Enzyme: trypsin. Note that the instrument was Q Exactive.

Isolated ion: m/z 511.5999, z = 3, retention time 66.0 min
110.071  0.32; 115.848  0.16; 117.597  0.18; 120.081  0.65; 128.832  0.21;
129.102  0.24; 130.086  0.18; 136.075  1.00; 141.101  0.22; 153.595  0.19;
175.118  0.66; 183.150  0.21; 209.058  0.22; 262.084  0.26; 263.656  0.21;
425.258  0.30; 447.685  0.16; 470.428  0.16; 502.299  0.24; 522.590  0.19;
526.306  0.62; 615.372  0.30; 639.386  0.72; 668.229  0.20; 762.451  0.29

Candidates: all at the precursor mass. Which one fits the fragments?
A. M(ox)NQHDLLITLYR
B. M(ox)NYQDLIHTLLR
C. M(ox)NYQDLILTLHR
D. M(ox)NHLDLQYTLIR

Answer: C
The b and y ions that match come to 2 for A, 4 for B, 7 for C and 2 for D.

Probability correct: 99%
What each peak is:
110.07 → imm. H
136.08 → imm. Y
175.12 → y1
262.08 → b2
263.66 → y4 2+
425.26 → y3
526.31 → y4
639.39 → y5
668.23 → b5